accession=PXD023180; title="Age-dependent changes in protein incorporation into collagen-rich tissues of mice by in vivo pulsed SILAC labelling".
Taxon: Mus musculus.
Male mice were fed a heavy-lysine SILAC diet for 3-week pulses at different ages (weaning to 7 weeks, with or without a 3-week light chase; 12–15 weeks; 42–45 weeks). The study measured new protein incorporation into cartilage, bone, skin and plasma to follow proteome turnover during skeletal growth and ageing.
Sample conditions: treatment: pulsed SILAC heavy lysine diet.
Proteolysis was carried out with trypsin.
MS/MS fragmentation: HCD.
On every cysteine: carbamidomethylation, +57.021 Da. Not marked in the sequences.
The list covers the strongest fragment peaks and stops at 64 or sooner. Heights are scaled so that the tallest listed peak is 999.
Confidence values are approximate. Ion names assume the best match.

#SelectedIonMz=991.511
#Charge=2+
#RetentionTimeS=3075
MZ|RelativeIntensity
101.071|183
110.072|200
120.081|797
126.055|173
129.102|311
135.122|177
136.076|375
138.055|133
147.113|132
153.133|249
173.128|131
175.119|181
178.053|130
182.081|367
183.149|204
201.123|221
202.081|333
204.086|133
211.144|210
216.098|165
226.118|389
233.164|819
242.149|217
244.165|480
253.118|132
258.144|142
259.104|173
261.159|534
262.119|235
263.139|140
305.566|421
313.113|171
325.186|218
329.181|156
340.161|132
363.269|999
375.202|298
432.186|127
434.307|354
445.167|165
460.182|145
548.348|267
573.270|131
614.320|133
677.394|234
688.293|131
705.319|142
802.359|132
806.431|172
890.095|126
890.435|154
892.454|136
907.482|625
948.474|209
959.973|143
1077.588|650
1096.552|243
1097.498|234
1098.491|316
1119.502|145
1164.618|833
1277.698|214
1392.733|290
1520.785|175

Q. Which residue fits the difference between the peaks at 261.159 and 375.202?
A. Gap of 114.043 observed, consistent with residue mass 114.043 for asparagine (N).

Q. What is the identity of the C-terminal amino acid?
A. K, lysine.

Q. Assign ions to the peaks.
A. y3 363.269, y11 1164.618, a2 233.164, immonium F 120.081, y10 1077.588, y8 907.482, b2 261.159, y4 434.307, internal NS 202.081, b3 375.202, y13 1392.733, y5 548.348, y1 153.133, internal FN 262.119, y6 677.394, internal LS 201.123, y12 1277.698, internal PL 211.144, internal PL-28 183.149, y1-18 135.122, y15 1520.785, internal NSG 259.104, y7 806.431, internal SGA 216.098, internal LSG 258.144, b7 705.319, b7-17 688.293, b6-17 573.270, internal LS-28 173.128

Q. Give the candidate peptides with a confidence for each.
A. IFNSGADLSGITEENAPLK(+6.02) (0.99)